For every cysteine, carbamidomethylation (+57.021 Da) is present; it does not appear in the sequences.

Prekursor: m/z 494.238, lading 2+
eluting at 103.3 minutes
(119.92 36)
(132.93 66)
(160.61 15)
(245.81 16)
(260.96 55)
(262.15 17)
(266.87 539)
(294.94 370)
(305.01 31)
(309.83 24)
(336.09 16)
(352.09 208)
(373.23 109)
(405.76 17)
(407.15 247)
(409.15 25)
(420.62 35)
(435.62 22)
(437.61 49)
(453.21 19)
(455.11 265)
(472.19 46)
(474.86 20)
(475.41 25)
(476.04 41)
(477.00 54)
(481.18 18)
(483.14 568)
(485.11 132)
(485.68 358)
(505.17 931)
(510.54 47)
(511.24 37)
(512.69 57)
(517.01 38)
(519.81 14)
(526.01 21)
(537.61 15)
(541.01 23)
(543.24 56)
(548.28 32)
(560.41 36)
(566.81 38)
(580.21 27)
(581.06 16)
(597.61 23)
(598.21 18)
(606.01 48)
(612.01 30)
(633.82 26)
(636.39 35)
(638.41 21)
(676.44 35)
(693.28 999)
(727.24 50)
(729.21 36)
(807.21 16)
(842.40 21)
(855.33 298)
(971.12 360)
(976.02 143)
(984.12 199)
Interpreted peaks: y1 132.93 | y2 260.96 | a2 266.87 | b2 294.94 | b3 352.09 | y7++ 420.62 | a4 455.11 | b4 483.14 | parent-H2O++ 485.11 | y4 505.17 | b5 580.21 | y6 693.28 | b6 727.24 | b7 855.33
Peptide: FFGMPFKN (confident)
Modified residues: none | Elemental formula: C49H66N10O10S | Intensity explained: 63% | Backbone bonds with an ion: 7 of 7 | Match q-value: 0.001 | Source protein: Large ribosomal subunit protein uL5 (rplE, K0NNM7) | Location: 172-179 | Taxon: Desulfobacula toluolica | Neutral mass: 986.461 Da | Order not shown by the fragments: none

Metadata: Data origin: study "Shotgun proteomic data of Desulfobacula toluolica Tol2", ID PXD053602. The sample under study is from Desulfobacula toluolica Tol2. Conditions of this sample: strain: Tol2; material: cells. The peptides come from proteins digested with trypsin. For these measurements the instrument was Bruker Daltonics amaZon series. Low-resolution MS/MS; allow 0.5 m/z on fragment masses.